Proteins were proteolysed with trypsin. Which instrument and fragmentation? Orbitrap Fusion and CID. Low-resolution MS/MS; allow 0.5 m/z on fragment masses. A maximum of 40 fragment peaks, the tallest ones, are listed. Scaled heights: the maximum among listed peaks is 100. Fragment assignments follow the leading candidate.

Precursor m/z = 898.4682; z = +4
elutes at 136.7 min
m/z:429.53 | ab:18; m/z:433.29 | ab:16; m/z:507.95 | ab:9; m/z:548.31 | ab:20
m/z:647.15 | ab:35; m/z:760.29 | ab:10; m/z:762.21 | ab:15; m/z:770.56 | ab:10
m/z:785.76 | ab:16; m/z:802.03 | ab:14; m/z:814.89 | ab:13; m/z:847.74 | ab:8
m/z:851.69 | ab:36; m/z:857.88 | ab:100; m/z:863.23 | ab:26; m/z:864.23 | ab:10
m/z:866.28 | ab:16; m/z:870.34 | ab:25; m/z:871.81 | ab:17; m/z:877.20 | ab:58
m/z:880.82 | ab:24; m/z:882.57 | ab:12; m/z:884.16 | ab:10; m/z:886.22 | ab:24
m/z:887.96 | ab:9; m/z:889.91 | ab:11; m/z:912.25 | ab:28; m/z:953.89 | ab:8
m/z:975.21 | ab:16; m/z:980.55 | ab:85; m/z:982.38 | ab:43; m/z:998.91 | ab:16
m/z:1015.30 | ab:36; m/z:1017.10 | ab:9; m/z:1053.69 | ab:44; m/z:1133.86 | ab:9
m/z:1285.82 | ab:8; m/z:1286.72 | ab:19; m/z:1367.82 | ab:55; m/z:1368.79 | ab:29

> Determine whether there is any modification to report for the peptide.
Yes. Modification(s): a TMT 6/10/11-plex tag on the N-terminus, oxidation on M4, a TMT 6/10/11-plex tag on K12 and a TMT 6/10/11-plex tag on K25.

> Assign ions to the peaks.
y2 +GK(tmt) at 433.29, y3 +D at 548.31, y5 +IV at 760.29, y6++ +P at 429.53, b7++ at 507.95, b11++ at 802.03, b12++ +K(tmt) at 980.55, b15+++ +PNL at 762.21, b17+++ +AS at 814.89, b18+++ +E at 857.88, b19++ +Y at 1367.82, b19+++ at 912.25, b21+++ +PI at 982.38, b22+++ +V at 1015.30, b23+++ +D at 1053.69, y4 or b9++ at 647.15

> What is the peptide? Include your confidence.
(tmt)-GTHM(ox)ENVYDFYK(tmt)PNLASEYPIVDGK(tmt) - 99%

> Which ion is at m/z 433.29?
The peak at m/z 433.29 comes from y2, that is, the last 2 residues (GK), charge 1+.

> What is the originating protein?
Hydroxymethylglutaryl-CoA synthase, mitochondrial (HMGCS2, P54868), residues 232 to 256.